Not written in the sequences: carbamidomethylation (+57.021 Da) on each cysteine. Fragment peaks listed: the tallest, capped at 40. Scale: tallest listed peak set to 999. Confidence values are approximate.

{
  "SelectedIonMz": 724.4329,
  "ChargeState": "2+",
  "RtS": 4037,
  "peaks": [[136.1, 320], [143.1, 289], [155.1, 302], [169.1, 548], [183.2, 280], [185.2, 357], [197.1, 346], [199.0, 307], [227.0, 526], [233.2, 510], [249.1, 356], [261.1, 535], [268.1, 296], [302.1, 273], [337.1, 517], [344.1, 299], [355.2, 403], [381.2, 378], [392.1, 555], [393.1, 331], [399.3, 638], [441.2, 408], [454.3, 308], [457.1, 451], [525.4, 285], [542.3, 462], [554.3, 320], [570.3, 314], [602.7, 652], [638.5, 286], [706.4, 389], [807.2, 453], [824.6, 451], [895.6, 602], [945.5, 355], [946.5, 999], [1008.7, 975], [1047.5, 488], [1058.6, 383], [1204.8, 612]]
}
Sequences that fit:
#1 SGVPVLAVSLALEGK[Label:13C(6)15N(2)]: 0.99
Mods: a heavy SILAC label on K15
Calculated mass: 1446.8537 Da
Precursor mass error: -1.7 ppm
Bonds covered: 9 of 14
Protein's organism: Homo sapiens
Measured neutral mass: 1446.851 Da
Interpreted peaks: 155.1: y1; 454.3: y4; 525.4: y5; 554.3: y11 2+; 638.5: y6; 824.6: y8; 895.6: y9; 1008.7: y10; 1204.8: y12

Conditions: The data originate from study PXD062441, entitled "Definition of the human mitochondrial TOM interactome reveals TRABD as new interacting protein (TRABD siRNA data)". This one is from Homo sapiens. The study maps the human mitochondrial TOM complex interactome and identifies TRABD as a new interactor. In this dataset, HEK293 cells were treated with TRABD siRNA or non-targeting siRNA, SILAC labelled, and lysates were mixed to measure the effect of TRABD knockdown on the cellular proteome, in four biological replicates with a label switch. Sample details: strain: HEK293 Flp-In T-REx; material: whole cell lysate; medium: SILAC DMEM high glucose with 10% dialyzed FBS; time: 72 h after siRNA transfection; silac mix: TRABD siRNA versus non-targeting siRNA. The digest was prepared with trypsin. Run on Orbitrap Ascend, fragmented with HCD. Low-resolution MS/MS; allow 0.5 m/z on fragment masses.